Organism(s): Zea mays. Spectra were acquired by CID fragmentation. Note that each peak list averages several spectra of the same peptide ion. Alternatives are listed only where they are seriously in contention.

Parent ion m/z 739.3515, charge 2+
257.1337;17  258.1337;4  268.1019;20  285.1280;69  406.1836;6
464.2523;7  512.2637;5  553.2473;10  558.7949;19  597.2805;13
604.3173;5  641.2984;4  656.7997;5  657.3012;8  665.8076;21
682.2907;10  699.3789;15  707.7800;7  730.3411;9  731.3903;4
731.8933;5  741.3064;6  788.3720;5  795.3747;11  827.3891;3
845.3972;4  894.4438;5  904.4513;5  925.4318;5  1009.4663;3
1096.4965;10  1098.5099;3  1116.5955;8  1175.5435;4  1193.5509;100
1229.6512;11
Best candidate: FHPSDVIEFGSDK (99%)
Modifications: none; Formula: C67H96N16O22; Monoisotopic mass: 1476.6885 Da; Bond coverage: 9 of 12; Residues the ladder does not order: G10-K13
Peak annotations: 406.1836 = y(4); 553.2473 = y(5); 682.2907 = y(6); 795.3747 = y(7); 894.4438 = y(8); 1009.4663 = y(9); 1096.4965 = y(10); 1193.5509 = y(11); 597.2805 = y(11)^2; 665.8076 = y(12)^2; 285.1280 = b(2); 925.4318 = b(8); 1175.5435 = y(11)-18; 656.7997 = y(12)-18^2; 257.1337 = a(2); 730.3411 = p-18^2; 512.2637 = int(PSDVI); 641.2984 = int(PSDVIE); 258.1337 = a(2) M+1; 657.3012 = y(12)-18^2 M+1